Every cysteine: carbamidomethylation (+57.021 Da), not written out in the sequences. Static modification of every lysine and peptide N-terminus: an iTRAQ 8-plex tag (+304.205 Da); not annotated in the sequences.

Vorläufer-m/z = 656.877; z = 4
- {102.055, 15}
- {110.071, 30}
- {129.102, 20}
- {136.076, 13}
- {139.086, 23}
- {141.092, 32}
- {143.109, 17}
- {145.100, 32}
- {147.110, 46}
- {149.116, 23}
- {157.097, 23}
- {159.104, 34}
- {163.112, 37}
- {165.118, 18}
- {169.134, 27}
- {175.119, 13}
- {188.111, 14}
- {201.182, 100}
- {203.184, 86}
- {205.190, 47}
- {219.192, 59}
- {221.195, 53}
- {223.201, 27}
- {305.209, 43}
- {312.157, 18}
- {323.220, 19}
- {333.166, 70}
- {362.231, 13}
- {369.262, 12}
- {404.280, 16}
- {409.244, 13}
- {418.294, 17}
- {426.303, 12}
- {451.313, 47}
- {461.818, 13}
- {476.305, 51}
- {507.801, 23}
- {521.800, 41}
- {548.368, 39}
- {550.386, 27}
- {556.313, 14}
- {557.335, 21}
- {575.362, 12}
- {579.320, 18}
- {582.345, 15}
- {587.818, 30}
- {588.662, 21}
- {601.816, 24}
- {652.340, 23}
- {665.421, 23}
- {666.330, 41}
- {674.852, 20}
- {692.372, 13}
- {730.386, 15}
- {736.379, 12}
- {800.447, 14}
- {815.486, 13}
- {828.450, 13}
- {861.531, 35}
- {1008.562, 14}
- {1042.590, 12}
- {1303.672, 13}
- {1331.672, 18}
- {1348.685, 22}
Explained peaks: 451.313 -> y1 +K, 550.386 -> y2 +V, 665.421 -> y3 +D, 861.531 -> y5 +PV, 418.294 -> b1 +L, 409.244 -> b5++, 1042.590 -> b7 +PQ, 521.800 -> b7++, 601.816 -> b8++ +C, 1331.672 -> b9 +E, 666.330 -> b9++, 588.662 -> b10+++ +K, 692.372 -> b13+++ +PVD, 800.447 -> b5-NH3, 1303.672 -> a9, 312.157 -> internal-PVD, 102.055 -> Imm-E, 305.209 -> tag ion
Candidate: LRGEGPQCEKPVDVK
Reliability: very high
Modified residues: only the fixed ones; Theoretical neutral mass: 2623.4884 Da; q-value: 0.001; Species: Capra hircus; Neutral mass: 2623.479 Da; Stretches of unproven order: R2-G5, P6-Q7, P11-V12

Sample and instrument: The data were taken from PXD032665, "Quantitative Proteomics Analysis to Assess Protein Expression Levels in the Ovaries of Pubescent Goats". The specimen is from Capra hircus. Sample details: strain: Anhui white goat; material: ovary; itraq mix: prepubertal and pubertal ovaries. enzyme=trypsin. Instrument = Q Exactive HF.